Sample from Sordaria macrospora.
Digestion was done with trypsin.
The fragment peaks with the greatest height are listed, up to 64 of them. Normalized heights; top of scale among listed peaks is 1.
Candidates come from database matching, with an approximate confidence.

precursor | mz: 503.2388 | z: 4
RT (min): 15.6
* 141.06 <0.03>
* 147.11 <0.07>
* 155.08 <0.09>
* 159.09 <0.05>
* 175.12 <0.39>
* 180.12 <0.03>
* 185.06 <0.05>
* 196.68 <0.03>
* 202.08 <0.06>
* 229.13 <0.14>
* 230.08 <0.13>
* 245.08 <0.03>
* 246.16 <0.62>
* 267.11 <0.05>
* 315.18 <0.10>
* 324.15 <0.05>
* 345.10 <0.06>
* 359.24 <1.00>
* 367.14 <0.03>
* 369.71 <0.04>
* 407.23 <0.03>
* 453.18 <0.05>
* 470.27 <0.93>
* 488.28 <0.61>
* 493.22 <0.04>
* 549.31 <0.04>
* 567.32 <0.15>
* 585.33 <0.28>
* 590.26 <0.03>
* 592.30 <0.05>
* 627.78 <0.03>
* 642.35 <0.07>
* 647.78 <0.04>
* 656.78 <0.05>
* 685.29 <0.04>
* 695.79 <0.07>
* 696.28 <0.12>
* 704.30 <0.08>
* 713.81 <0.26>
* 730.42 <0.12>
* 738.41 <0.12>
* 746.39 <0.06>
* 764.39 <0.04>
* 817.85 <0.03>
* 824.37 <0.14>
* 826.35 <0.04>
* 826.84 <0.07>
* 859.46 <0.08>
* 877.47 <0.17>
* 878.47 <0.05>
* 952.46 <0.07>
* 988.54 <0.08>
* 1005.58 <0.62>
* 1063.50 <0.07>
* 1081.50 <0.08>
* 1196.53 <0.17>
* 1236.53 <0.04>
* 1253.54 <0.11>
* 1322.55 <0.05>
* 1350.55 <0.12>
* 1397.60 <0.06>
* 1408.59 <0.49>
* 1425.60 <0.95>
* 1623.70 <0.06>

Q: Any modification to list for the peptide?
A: None to report.

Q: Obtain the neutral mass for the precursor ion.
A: Neutral mass: 2008.926 Da; formula: (m/z − 1.00728) × 4.

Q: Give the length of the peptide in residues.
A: A total of 17 residues.

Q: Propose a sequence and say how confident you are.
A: NDDEKKWHEADGPEIAR
How sure: very high

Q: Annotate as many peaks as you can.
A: 175.12 [y1 +R]; 246.16 [y2 +A]; 359.24 [y3 +I]; 180.12 [y3^2+]; 488.28 [y4 +E]; 585.33 [y5 +P]; 642.35 [y6 +G]; 230.08 [b2 +ND]; 345.10 [b3 +D]; 1253.54 [b10]; 1425.60 [b12 +DG]; 826.35 [b14^2+ +PE]; 229.13 [y2-17]; 470.27 [y4-18]; 567.32 [y5-18]; 1236.53 [b10-17]; 1408.59 [b12-17]; 704.30 [b12-18^2+]; 817.85 [b14-17^2+]; 202.08 [a2]; 1397.60 [a12]; 155.08 [internal GP]; 245.08 [internal DE]; 267.11 [internal HE]; 324.15 [internal WH]; 159.09 [immonium W]

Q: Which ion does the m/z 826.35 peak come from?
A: mz=826.35; ion=b14^2+; description=the first 14 residues (NDDEKKWHEADGPE), charge 2+

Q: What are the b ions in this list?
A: b2, b3, b10, b12 and b14.

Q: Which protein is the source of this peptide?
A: aspartate--tRNA ligase (SMACR_03897, A0A8S8ZSB5), residues 71 to 87.

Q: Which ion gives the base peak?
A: What appears at m/z 359.24 is y3, namely the last 3 residues (IAR), charge 1+.